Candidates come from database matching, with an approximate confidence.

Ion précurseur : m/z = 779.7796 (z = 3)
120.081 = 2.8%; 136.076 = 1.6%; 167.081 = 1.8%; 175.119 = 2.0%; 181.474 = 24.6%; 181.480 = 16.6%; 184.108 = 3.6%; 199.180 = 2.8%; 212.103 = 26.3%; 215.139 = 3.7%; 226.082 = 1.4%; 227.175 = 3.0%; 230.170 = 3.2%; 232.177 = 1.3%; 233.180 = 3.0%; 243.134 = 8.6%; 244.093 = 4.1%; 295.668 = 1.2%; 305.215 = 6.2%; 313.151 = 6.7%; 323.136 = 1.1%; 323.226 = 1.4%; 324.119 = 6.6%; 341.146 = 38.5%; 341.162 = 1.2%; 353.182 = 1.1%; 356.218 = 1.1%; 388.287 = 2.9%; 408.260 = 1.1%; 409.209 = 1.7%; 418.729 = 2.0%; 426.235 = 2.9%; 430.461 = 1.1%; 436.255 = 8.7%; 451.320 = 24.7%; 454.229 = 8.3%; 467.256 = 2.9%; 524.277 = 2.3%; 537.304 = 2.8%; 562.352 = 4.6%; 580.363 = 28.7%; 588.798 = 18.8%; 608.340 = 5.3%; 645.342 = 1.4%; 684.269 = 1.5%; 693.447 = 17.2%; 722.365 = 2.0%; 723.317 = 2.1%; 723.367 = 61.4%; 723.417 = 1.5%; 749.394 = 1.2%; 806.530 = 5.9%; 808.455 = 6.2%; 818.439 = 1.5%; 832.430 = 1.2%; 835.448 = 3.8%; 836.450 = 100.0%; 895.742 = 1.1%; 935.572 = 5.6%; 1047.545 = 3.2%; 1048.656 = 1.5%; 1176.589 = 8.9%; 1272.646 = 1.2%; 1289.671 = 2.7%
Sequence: (tmtpro)-MTADLPNELIELLEK(tmtpro), 99%
Calculated monoisotopic mass: 2336.3158 Da; Error: +0.5 ppm; Intensity explained: 76%; Observed mass: 2336.317 Da
Fragment matches:
120.081 = 2.8% ?; 136.076 = 1.6% ?; 167.081 = 1.8% ?; 175.119 = 2.0% ?; 181.474 = 24.6% ?; 181.480 = 16.6% ?; 184.108 = 3.6% PN-CO internal; 199.180 = 2.8% LI-CO internal; 212.103 = 26.3% PN internal; 215.139 = 3.7% EL-CO internal; 226.082 = 1.4% NE-H2O internal; 227.175 = 3.0% LI internal; 230.170 = 3.2% ?; 232.177 = 1.3% ?; 233.180 = 3.0% ?; 243.134 = 8.6% EL internal; 244.093 = 4.1% NE internal; 295.668 = 1.2% ?; 305.215 = 6.2% whole tag; 313.151 = 6.7% ?; 323.136 = 1.1% PNE-H2O internal; 323.226 = 1.4% ?; 324.119 = 6.6% ?; 341.146 = 38.5% PNE internal; 341.162 = 1.2% ?; 353.182 = 1.1% ?; 356.218 = 1.1% ELI internal; 388.287 = 2.9% ?; 408.260 = 1.1% a1; 409.209 = 1.7% ?; 418.729 = 2.0% ?; 426.235 = 2.9% ?; 430.461 = 1.1% ?; 436.255 = 8.7% b1; 451.320 = 24.7% y1; 454.229 = 8.3% LPNE internal; 467.256 = 2.9% ?; 524.277 = 2.3% ?; 537.304 = 2.8% b2; 562.352 = 4.6% y2-H2O; 580.363 = 28.7% y2; 588.798 = 18.8% ?; 608.340 = 5.3% b3; 645.342 = 1.4% ?; 684.269 = 1.5% ?; 693.447 = 17.2% y3; 722.365 = 2.0% ?; 723.317 = 2.1% ?; 723.367 = 61.4% b4; 723.417 = 1.5% ?; 749.394 = 1.2% ?; 806.530 = 5.9% y4; 808.455 = 6.2% a5; 818.439 = 1.5% b5-H2O; 832.430 = 1.2% ?; 835.448 = 3.8% ?; 836.450 = 100.0% b5; 895.742 = 1.1% ?; 935.572 = 5.6% y5; 1047.545 = 3.2% b7; 1048.656 = 1.5% y6; 1176.589 = 8.9% b8; 1272.646 = 1.2% b9-NH3; 1289.671 = 2.7% b9

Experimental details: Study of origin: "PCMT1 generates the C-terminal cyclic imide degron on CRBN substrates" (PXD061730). Organisms in this study: Homo sapiens and Mus musculus. The study tests whether the enzyme PCMT1 forms the C-terminal cyclic imide degron recognised by cereblon (CRBN), and how PCMT1 and CRBN regulate substrates such as GLUL and PPA1. The deposited runs are high-pH fractions of one TMT-multiplexed proteome of hippocampus from wild-type and Crbn knockout mice, with 4 mice per genotype. Proteolysis: trypsin. Mass spectrometer: Orbitrap Eclipse. Fragmentation method: HCD.